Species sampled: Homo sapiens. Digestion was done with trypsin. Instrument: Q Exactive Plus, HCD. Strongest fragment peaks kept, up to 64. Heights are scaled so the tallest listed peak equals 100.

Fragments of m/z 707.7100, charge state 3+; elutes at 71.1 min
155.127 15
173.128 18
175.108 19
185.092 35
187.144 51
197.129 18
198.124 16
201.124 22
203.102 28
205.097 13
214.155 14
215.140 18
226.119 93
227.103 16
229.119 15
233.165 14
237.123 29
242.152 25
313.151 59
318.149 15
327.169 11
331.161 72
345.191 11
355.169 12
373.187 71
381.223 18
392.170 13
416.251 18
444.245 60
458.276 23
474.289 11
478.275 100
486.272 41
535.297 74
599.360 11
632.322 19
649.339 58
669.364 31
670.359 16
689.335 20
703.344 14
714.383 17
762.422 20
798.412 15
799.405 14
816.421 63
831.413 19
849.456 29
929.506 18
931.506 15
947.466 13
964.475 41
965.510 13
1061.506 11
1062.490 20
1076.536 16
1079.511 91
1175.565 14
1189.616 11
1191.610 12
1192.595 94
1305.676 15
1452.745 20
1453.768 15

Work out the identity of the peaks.
155.13 [y1], 381.22 [y3], 478.28 [y4], 535.30 [y5], 649.34 [y6], 762.42 [y7], 849.46 [y8], 964.48 [y9], 1079.51 [y10], 1192.60 [y11], 1305.68 [y12], 1452.75 [y13], 203.10 [b2], 331.16 [b3], 444.25 [b4], 669.36 [b6], 816.42 [b7], 929.51 [b8], 1061.51 [y10-18], 1062.49 [y10-17], 1175.57 [y11-17], 185.09 [b2-18], 313.15 [b3-18], 798.41 [b7-18], 799.41 [b7-17], 175.11 [a2], 416.25 [a4], 173.13 [internal SL-28], 198.12 [internal PQ-28], 201.12 [internal SL], 214.16 [internal QI-28], 226.12 [internal PQ], 227.10 [internal PE], 229.12 [internal LD], 242.15 [internal QI], 373.19 [internal PQF], 486.27 [internal IPQF], 714.38 [internal PQFILD]

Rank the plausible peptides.
TTQIPQFILDDSLNGPPEK(+8), fairly high, 90%

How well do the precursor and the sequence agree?
The error is +9.5 ppm, given a calculated m/z of 707.7033.

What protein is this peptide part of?
Putative ATP-dependent RNA helicase DHX57 (DHX57, Q6P158), residues 574 to 592.

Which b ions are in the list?
b2, b3, b4, b6, b7 and b8.

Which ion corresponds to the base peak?
m/z 478.275, ion y4, the last 4 residues (PPEK), charge 1+.